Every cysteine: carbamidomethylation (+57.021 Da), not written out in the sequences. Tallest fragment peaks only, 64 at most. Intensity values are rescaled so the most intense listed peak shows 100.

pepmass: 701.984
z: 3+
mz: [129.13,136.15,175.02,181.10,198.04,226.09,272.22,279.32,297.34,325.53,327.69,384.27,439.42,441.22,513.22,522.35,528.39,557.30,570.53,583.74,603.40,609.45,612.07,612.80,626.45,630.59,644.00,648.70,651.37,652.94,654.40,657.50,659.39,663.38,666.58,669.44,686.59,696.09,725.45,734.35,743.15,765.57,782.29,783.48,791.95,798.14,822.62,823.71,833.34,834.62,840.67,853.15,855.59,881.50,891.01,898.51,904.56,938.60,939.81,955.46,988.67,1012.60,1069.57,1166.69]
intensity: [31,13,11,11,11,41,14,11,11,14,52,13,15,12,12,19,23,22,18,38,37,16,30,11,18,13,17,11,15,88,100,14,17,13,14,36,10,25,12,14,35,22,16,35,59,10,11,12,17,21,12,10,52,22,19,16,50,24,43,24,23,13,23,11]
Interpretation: KS[Phospho]SEGGVGVGPGGGDEPPTSPR
ID confidence: tentative
Other candidates: KSS[Phospho]EGGVGVGPGGGDEPPTSPR (tentative)
Same sequence; the site is what is uncertain.
Fragment matches for the first candidate: 175.02 y1 | 272.22 y2 | 557.30 y5 | 654.40 y6 | 327.69 y6++ | 783.48 y7 | 898.51 y8 | 955.46 y9 | 1012.60 y10 | 1069.57 y11 | 1166.69 y12 | 583.74 y12++ | 988.67 y21++ | 626.45 b6 | 782.29 b8 | 441.22 b9++ | 939.81 y21-H3PO4++ | 198.04 b2-H3PO4 | 528.39 b6-H3PO4 | 279.32 y5++ or b2-NH3 | 612.07 y13++ or b15-H3PO4++ | 725.45 b7 or b17-H3PO4++ | 881.50 b9 or y8-NH3 | 669.44 p-H3PO4+++ | 696.09 p-H2O+++

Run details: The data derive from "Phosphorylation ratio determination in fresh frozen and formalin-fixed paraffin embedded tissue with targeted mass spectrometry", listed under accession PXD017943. The sample is from Homo sapiens. What were the spectra measured on? Orbitrap Fusion Lumos. Fragment masses are of low resolution, good to about 0.5 m/z.